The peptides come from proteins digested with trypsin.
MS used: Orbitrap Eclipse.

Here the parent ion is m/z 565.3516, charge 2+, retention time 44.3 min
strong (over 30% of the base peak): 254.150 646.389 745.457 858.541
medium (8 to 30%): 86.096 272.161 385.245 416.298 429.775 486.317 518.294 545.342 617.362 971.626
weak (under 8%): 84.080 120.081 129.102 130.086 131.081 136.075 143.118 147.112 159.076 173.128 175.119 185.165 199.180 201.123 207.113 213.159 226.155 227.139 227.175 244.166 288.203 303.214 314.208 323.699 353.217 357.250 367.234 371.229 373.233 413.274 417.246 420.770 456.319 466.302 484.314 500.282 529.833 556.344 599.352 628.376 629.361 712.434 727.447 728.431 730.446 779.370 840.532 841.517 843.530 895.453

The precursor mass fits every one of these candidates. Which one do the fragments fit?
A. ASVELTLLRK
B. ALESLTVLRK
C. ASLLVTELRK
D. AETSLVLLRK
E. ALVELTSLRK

Selected: C, ASLLVTELRK. b and y ions with a match: 7 for A, 4 for B, 17 for C, 4 for D and 4 for E.

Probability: 99%
Assignments:
m/z 84.080: imm K-NH3
m/z 86.096: imm L/I
m/z 129.102: y1-H2O+
m/z 130.086: y1-NH3+
m/z 131.081: a2+
m/z 147.112: y1+
m/z 159.076: b2+
m/z 173.128: internal SL-CO
m/z 185.165: internal LV-CO
m/z 199.180: internal LL-CO
m/z 201.123: internal SL
m/z 213.159: internal LV
m/z 227.175: internal LL
m/z 244.166: a3+
m/z 254.150: b3-H2O+
m/z 272.161: b3+
m/z 303.214: y2+
m/z 314.208: internal SLL
m/z 323.699: y5++
m/z 357.250: a4+
m/z 367.234: b4-H2O+
m/z 373.233: y6++
m/z 385.245: b4+
m/z 413.274: internal SLLV
m/z 416.298: y3+
m/z 420.770: y7-H2O++
m/z 429.775: y7++
m/z 456.319: a5+
m/z 466.302: b5-H2O+
m/z 484.314: b5+
m/z 486.317: y8++
m/z 500.282: internal TELR
m/z 529.833: y9++
m/z 545.342: y4+
m/z 556.344: p-H2O++
m/z 628.376: y5-H2O+
m/z 629.361: y5-NH3+
m/z 646.389: y5+
m/z 727.447: y6-H2O+
m/z 728.431: y6-NH3+
m/z 745.457: y6+
m/z 840.532: y7-H2O+
m/z 841.517: y7-NH3+
m/z 858.541: y7+
m/z 971.626: y8+